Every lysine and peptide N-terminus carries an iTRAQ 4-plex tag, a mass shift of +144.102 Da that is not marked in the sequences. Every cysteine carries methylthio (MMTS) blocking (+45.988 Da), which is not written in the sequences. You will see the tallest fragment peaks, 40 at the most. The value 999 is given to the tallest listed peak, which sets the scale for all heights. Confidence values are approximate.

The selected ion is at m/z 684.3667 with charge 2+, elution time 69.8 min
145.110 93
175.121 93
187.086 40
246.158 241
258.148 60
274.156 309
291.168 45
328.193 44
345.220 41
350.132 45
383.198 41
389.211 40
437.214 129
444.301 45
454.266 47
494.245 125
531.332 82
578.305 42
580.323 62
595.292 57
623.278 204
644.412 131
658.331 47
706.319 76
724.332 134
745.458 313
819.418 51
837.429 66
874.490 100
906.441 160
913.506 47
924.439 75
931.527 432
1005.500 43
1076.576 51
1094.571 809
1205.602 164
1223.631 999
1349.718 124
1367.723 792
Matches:
#1 EYGETLSVAVR: 0.99
Modifications: only the fixed ones
Formula: C57[13C]3H98N15[15N]O20
Calculated monoisotopic mass: 1366.7214 Da
Precursor mass error: -1.9 ppm
Intensity explained: 59%
Neutral mass: 1366.719 Da
Residues whose order the peaks leave open: A9-V10
Explained peaks: {"175.121": "y1", "345.220": "y3", "444.301": "y4", "531.332": "y5", "644.412": "y6", "745.458": "y7", "874.490": "y8", "931.527": "y9", "1094.571": "y10", "274.156": "b1", "437.214": "b2", "494.245": "b3", "623.278": "b4", "724.332": "b5", "924.439": "b7", "328.193": "y3-NH3", "913.506": "y9-H2O", "1076.576": "y10-H2O", "706.319": "b5-H2O", "906.441": "b7-H2O", "1005.500": "b8-H2O", "246.158": "a1", "258.148": "int. SVA", "145.110": "tag ion"}

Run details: The sample analysed here came from Acidithiobacillus ferrooxidans ATCC 53993. Sample details: strain: ATCC 53993; material: cells; itraq mix: control (114), adapted to 100 mM CdSO4 (115), 60 min shock in 75 mM CdSO4 (116). Digestion of the proteins employed trypsin. Data acquired on TripleTOF 5600.